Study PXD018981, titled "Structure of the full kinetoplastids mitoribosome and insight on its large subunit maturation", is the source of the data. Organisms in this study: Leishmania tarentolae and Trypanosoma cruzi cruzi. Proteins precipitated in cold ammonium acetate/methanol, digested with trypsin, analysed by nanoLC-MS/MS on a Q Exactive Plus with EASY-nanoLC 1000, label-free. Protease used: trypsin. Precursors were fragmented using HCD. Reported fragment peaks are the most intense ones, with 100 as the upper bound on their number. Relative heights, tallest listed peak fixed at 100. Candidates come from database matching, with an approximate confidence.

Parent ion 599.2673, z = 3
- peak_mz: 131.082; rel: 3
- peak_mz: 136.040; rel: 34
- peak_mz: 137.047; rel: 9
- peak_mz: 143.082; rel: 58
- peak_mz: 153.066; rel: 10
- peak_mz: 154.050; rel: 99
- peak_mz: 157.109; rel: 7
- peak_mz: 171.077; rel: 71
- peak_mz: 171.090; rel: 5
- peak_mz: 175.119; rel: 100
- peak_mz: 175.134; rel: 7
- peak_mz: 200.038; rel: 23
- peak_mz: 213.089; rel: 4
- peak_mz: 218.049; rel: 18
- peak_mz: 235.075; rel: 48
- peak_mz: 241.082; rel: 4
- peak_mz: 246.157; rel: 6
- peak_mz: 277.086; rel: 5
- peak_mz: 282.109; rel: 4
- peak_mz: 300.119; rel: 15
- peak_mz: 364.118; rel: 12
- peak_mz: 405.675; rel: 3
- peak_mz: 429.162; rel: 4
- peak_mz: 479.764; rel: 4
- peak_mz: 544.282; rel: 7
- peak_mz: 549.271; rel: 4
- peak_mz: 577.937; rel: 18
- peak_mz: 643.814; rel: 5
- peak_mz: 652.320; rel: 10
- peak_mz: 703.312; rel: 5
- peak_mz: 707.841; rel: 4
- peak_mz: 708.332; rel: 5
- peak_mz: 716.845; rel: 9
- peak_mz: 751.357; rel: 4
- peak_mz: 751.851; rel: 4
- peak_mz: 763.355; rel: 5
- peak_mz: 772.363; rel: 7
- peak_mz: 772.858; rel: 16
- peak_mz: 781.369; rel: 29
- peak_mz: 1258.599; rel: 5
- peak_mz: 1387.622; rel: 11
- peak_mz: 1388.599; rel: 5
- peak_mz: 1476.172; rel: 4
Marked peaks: 175.119 y1; 479.764 y7(2+); 544.282 y8(2+); 652.320 y10(2+); 716.845 y11(2+); 781.369 y12(2+); 235.075 b2; 364.118 b3; 157.109 y1-18; 643.814 y10-17(2+); 707.841 y11-18(2+); 708.332 y11-17(2+); 772.363 y12-18(2+); 772.858 y12-17(2+); 171.077 b2-64; 300.119 b3-64; 429.162 b4-64; 577.937 parent-64(3+)
Suggested sequence: SM(+15.99)EETDEEREVNRR [very likely, 90%]
PTMs: oxidation on M2
Chemical formula: C68H114N24O31S
Monoisotopic mass: 1794.7803 Da
Precursor mass error: -0.1 ppm
Explained intensity: 52%
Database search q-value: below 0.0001
From protein: Uncharacterized protein (LtaPh_3535400, A0A640KU25)
Position in protein: 274-287
Neutral mass: 1794.780 Da
Order not shown by the fragments: S1-M2, T5-D6, E8-R13